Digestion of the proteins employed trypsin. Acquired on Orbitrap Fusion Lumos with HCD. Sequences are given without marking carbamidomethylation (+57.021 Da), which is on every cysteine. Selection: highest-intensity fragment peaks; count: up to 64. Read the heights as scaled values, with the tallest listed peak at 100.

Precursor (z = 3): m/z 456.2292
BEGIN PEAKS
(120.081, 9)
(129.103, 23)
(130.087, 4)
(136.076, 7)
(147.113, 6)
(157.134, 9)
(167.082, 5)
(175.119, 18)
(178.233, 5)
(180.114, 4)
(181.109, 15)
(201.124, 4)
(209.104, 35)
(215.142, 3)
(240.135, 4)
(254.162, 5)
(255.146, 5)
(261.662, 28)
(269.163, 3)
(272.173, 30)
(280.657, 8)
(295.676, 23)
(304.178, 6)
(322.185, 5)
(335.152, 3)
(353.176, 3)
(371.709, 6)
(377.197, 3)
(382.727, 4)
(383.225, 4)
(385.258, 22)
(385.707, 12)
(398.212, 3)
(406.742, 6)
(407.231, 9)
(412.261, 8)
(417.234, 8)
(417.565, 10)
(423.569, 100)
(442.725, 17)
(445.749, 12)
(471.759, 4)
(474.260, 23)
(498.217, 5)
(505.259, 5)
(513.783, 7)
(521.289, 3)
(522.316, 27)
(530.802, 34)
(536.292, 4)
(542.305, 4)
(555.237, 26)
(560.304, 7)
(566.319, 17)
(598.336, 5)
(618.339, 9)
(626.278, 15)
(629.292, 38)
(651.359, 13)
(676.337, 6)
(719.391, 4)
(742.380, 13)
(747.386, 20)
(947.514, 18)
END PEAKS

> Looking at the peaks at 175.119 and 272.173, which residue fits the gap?
It works out to 97.054, which fits proline (P) (residue mass 97.053).

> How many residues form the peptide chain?
It has 12 residues.

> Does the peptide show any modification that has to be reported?
Yes. The peptide carries the following: phosphorylation on S6.

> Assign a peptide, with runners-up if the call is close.
HALGGS(ph)LEHLPR
Confidence: high

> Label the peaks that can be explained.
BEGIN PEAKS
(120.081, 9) ?
(129.103, 23) ?
(130.087, 4) ?
(136.076, 7) ?
(147.113, 6) ?
(157.134, 9) ?
(167.082, 5) ?
(175.119, 18) y(1)
(178.233, 5) ?
(180.114, 4) ?
(181.109, 15) a(2)
(201.124, 4) ?
(209.104, 35) b(2)
(215.142, 3) ?
(240.135, 4) ?
(254.162, 5) y(2)-H2O
(255.146, 5) y(2)-NH3
(261.662, 28) y(4)++
(269.163, 3) ?
(272.173, 30) y(2)
(280.657, 8) ?
(295.676, 23) ?
(304.178, 6) b(3)-H2O
(322.185, 5) b(3)
(335.152, 3) ?
(353.176, 3) ?
(371.709, 6) ?
(377.197, 3) ?
(382.727, 4) y(6)++
(383.225, 4) ?
(385.258, 22) y(3)
(385.707, 12) ?
(398.212, 3) ?
(406.742, 6) ?
(407.231, 9) ?
(412.261, 8) ?
(417.234, 8) y(7)-H3PO4++
(417.565, 10) ?
(423.569, 100) precursor-H3PO4+++
(442.725, 17) b(9)-H3PO4++
(445.749, 12) y(8)-H3PO4++
(471.759, 4) ?
(474.260, 23) y(9)-H3PO4++
(498.217, 5) ?
(505.259, 5) ?
(513.783, 7) ?
(521.289, 3) ?
(522.316, 27) y(4)
(530.802, 34) y(10)-H3PO4++
(536.292, 4) ?
(542.305, 4) ?
(555.237, 26) ?
(560.304, 7) ?
(566.319, 17) y(11)-H3PO4++
(598.336, 5) ?
(618.339, 9) b(7)-H3PO4
(626.278, 15) ?
(629.292, 38) ?
(651.359, 13) y(5)
(676.337, 6) ?
(719.391, 4) ?
(742.380, 13) ?
(747.386, 20) b(8)-H3PO4
(947.514, 18) y(9)-H3PO4
END PEAKS